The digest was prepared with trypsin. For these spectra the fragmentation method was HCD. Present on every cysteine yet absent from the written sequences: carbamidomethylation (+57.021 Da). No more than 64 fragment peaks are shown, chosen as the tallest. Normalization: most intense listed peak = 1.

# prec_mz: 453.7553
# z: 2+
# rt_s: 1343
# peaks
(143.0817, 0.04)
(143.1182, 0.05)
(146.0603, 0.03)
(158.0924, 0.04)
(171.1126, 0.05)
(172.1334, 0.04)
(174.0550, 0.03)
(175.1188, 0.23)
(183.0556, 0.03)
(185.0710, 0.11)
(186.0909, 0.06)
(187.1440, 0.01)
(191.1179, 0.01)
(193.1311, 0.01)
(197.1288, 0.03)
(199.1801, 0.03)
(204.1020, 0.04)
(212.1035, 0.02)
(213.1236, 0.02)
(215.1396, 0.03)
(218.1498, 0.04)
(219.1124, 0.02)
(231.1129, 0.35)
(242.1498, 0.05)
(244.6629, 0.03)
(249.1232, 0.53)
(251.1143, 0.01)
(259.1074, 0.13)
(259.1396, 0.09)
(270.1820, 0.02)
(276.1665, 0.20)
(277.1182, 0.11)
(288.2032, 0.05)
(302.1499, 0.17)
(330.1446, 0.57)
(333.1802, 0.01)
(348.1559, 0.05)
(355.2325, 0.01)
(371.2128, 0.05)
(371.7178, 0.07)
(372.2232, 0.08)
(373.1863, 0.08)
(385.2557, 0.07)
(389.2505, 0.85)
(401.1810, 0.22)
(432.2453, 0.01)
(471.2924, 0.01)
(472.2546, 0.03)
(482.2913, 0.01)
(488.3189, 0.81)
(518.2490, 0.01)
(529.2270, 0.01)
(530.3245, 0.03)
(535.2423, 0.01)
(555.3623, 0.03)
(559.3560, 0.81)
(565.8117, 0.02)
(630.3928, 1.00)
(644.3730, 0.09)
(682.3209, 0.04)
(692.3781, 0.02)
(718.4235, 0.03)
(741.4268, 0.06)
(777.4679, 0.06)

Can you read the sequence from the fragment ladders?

Precursor record: m/z 453.7553 | charge 2+ | neutral mass 905.496 Da.

y ladder as read from the C-terminus, with water plus a proton (19.018) as the base:
y1 175.1188: +156.1010 = R
y2 276.1665: +101.0477 = T
y3 389.2505: +113.0840 = L/I
y4 488.3189: +99.0684 = V
y5 559.3560: +71.0371 = A
y6 630.3928: +71.0368 = A
y7 777.4679: +147.0751 = F
Mass difference, last y ion to MH+: 129.04 = possibly E

Here is the b series, read from the N-terminus and starting from a proton (1.007):
b2 277.1182: +276.1109 = a mass that would fit E + F
b3 348.1559: +71.0377 = A

Sequence with mass gaps: [129.04]FAAVLTR. L = Leu or Ile.

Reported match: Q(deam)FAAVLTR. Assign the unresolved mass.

129.04 Da is Q(deam), whose residues add up to 129.043.
Whole peptide: calculated 905.497 Da, measured 905.496.

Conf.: 99%
What each peak is:
y1: 175.1188
y2: 276.1665
y3: 389.2505
y4: 488.3189
y4++: 244.6629
y5: 559.3560
y6: 630.3928
y7: 777.4679
b2: 277.1182
b3: 348.1559
y1-NH3: 158.0924
y2-NH3: 259.1396
y3-NH3: 372.2232
y4-NH3: 471.2924
b2-H2O: 259.1074
b3-H2O: 330.1446
b4-H2O: 401.1810
a2: 249.1232
AA internal: 143.0817
AV-CO internal: 143.1182
AV internal: 171.1126
LT-CO internal: 187.1440
FA-CO internal: 191.1179
LT-H2O internal: 197.1288
LT internal: 215.1396
FA internal: 219.1124
AAV internal: 242.1498
AAVL internal: 355.2325